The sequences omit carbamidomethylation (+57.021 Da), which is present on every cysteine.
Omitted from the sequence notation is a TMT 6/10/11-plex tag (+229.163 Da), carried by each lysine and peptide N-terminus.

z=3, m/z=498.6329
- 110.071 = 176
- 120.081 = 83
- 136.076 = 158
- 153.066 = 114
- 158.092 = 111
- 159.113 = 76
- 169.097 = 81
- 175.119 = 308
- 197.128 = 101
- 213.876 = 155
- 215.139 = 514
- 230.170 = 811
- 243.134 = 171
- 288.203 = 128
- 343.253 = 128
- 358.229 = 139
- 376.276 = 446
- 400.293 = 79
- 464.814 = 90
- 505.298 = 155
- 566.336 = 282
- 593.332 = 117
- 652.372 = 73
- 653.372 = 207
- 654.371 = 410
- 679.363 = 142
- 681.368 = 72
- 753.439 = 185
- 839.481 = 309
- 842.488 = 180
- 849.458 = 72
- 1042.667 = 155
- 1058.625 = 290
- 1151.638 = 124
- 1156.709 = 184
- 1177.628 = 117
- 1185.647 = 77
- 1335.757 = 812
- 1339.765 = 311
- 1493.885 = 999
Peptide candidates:
- LVKENNYR 0.90
PTMs: only the fixed ones
Calculated mass: 1492.8768 Da
Mass error: +0.1 ppm
Intensity explained: 34%
Source protein: THO complex subunit 3 (THOC3, Q96J01)
Observed mass: 1492.877 Da
Stretches of unproven order: V2-K3
Explained peaks:
175.119  y1
1151.638  y7
343.253  b1
400.293  b3++
464.814  b4++
1042.667  b5
1156.709  b6
158.092  y1-NH3
1493.885  p
136.076  immonium Y
230.170  whole tag

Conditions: Material from Homo sapiens was analysed. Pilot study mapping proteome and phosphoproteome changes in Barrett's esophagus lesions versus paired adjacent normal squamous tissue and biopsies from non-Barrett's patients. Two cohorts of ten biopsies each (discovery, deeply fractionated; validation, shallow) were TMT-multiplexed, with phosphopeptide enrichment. Recorded for this sample: material: esophageal biopsy; multiplexed: Barrett's esophagus, paired adjacent normal and non-Barrett's control biopsies. For digestion, trypsin was used. The data come from Q Exactive HF-X. Note that fragments of known charge are reported as if singly charged.